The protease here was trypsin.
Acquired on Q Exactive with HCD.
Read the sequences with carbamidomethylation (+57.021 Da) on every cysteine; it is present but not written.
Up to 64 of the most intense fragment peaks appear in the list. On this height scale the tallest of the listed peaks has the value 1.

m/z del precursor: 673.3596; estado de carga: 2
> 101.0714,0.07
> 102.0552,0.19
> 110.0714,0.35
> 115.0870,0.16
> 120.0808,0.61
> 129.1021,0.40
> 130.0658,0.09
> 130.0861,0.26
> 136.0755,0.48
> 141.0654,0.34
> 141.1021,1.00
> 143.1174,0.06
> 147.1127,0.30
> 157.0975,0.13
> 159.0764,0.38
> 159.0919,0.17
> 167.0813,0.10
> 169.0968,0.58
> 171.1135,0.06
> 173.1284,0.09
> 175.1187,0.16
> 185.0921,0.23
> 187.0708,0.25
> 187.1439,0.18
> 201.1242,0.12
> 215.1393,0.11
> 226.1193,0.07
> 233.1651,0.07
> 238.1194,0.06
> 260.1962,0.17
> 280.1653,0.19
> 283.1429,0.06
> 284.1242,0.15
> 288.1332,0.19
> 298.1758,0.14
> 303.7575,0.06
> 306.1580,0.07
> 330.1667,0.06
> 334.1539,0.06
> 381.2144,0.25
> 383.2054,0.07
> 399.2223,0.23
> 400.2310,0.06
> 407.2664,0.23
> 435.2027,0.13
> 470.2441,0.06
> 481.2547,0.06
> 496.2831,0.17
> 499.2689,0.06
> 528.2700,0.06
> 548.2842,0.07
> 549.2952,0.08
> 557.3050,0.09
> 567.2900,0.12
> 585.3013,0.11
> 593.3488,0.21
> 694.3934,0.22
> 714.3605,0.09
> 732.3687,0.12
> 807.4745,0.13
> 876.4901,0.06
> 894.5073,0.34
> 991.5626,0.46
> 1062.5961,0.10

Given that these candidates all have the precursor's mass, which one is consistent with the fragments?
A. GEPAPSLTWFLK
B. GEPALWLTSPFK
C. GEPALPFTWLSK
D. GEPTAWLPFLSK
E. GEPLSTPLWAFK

A, which is GEPAPSLTWFLK. The counts of b and y ions that match are 12 for A, 6 for B, 6 for C, 4 for D and 5 for E.

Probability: 0.99
Fragment assignments: Imm-E 102.0552, Imm-F 120.0808, y1-H2O 129.1021, y1-NH3 130.0861, y1 147.1127, a2 159.0764, Imm-W 159.0919, b2 187.0708, y2 260.1962, internal PSL-H2O 280.1653, b3 284.1242, internal PSL 298.1758, internal PSLT 399.2223, y3 407.2664, internal TWF 435.2027, y8 2+ 496.2831, internal LTWF 548.2842, internal PSLTW 585.3013, y4 593.3488, y5 694.3934, internal PSLTWF 732.3687, y6 807.4745, y7-H2O 876.4901, y7 894.5073, y8 991.5626, y9 1062.5961